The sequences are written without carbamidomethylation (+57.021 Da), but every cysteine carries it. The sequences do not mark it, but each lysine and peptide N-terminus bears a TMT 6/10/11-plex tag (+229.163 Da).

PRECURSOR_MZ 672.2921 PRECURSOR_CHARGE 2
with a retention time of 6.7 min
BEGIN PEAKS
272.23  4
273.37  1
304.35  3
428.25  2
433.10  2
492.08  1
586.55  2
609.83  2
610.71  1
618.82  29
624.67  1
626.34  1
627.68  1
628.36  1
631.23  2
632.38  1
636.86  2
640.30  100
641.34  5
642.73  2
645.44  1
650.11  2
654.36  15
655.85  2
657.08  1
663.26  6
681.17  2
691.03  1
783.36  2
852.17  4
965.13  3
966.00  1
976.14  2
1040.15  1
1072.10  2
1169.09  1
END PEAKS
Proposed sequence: M(ox)DACSTEER
Estimated probability: 0.90
Formula: C48[13C]4H87N14[15N]O22S2
Calculated mass: 1342.5696 Da
Matched intensity: 6%
Bonds covered: 2 of 8
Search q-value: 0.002
From protein: Secretagogin (SCGN, O76038)
Protein positions: 190-198
Organism: Homo sapiens
Fragment ions: 304.35 [y2], 663.26 [parent-18(2+)], 852.17 [y7]

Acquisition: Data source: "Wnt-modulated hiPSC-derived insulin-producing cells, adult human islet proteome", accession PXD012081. Origin (species): Homo sapiens. Conditions of this sample: run type: fraction series; material: hiPSC-derived pancreatic endocrine cells and adult pancreatic islets (mixed in TMT pool); extract: basic pH reversed-phase peptide fraction. The peptides come from proteins digested with trypsin. Tandem mass spectra were obtained on Orbitrap Fusion by means of CID fragmentation. Fragment tolerance: 0.5 m/z.